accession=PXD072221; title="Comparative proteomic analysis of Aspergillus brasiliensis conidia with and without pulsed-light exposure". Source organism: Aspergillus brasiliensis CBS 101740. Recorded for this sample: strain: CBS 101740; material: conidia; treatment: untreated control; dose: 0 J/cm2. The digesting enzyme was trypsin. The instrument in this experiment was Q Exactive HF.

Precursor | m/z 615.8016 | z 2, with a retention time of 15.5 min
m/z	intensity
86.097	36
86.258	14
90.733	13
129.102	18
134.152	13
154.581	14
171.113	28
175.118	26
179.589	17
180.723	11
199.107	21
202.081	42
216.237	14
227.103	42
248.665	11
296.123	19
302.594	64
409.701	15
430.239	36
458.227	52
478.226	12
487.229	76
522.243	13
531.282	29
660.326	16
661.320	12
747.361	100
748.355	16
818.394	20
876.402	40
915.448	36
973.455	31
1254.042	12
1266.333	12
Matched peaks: y1 +R (175.118), y4 +PGT (430.239), y5 +T (531.282), y6 +E (660.326), y7 +S (747.361), y8 +E (876.402), y9 +P (973.455), y9++ (487.229), b2 +LG (171.113), y9-H2O++ (478.226), internal-TP (199.107), internal-PE (227.103), imm(L/I) (86.097)
Peptide matches:
1. LGSPESETPGTR	confident, 99%
Elemental formula: C50H83N15O21
Mass error: -0.1 ppm
Share of listed intensity explained: 53%
Cleavages seen: 8 of 11
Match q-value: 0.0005
From protein: asparagine--tRNA ligase (ASPBRDRAFT_37760, A0A1L9UV53)
Location: 137-148
Precursor neutral mass: 1229.589 Da
Residues whose order the peaks leave open: L1-G2, P9-T11